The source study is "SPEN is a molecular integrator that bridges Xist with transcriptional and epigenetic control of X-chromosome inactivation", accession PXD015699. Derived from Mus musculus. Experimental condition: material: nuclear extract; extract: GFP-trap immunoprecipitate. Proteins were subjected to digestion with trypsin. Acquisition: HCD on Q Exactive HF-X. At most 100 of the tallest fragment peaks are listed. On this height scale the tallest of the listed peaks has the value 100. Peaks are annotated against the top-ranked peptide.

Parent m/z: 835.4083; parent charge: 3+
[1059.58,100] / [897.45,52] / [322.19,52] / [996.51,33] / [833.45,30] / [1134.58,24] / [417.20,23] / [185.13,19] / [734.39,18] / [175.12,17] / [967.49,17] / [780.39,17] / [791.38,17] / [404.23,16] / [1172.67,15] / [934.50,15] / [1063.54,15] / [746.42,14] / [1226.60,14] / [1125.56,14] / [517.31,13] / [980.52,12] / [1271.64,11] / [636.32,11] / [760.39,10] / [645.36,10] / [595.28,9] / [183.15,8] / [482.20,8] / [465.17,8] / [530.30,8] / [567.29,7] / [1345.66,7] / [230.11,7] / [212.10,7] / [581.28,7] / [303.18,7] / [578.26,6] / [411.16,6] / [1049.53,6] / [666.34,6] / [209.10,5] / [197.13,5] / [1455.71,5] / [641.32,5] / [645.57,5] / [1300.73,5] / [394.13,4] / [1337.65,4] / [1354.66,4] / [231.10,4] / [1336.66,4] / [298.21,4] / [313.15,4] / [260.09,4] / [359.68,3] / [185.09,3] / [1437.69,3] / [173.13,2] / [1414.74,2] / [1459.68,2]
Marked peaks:
175.12	y1
303.18	y2
404.23	y3
517.31	y4
645.36	y5
746.42	y6
833.45	y7
996.51	y8
1125.56	y9
1226.60	y10
1354.66	y11
1455.71	y12
185.13	b2
298.21	b3
1336.66	y11-H2O
1437.69	y12-H2O
Proposed sequence: AILGSYDSELTQTEYSTQLTQR (99%)
Modifications: none | Monoisotopic mass: 2503.2078 Da | Explained intensity: 27% | Bond coverage: 14 of 21 | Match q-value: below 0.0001 | Source protein: Mitotic spindle assembly checkpoint protein MAD1 (Mad1l1, Q9WTX8) | Residues: 413-434 | Observed mass: 2503.203 Da | Order not shown by the fragments: A1-I2, G4-L10